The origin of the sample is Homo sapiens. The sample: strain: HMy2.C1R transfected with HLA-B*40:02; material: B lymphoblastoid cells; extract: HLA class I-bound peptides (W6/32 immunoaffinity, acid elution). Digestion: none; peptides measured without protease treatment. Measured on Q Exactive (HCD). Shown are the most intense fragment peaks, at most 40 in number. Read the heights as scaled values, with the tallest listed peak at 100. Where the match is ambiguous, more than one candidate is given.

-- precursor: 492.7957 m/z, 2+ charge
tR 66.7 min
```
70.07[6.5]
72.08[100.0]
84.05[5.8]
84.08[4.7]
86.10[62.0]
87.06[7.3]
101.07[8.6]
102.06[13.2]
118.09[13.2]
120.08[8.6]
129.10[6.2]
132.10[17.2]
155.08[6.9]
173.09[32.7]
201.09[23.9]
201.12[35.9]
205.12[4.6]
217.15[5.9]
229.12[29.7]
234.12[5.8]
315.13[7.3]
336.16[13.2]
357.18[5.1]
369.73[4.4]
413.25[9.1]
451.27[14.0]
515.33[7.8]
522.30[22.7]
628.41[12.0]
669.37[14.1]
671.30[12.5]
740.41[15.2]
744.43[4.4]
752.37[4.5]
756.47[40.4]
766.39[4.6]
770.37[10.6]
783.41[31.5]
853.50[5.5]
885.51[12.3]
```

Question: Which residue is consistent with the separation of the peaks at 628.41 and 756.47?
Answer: The residue mass of glutamine (Q) is 128.06, which matches the gap of 128.06.

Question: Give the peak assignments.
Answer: y1 +L = 132.10; y4 +RNI = 515.33; y5 +I = 628.41; y6 +Q = 756.47; y7 +E = 885.51; b2 +VE = 229.12; b3 +Q = 357.18; b6 +IRN = 740.41; b7 +I = 853.50; a2 = 201.12; imm V = 72.08; imm E-18 = 84.05; imm L/I = 86.10; imm N = 87.06; imm Q = 101.07; imm E = 102.06

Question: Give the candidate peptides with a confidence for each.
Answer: {"VEQIRNIL": 0.99}

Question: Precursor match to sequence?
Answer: Theory gives m/z 492.7955; the error is then +0.5 ppm.

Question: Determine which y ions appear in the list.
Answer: y1, y4, y5, y6 and y7.

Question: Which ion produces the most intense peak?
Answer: That's imm V at m/z 72.08, in other words the immonium ion of valine.

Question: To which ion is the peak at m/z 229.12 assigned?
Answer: The peak at m/z 229.12 belongs to b2, i.e. the first 2 residues (VE), charge 1+.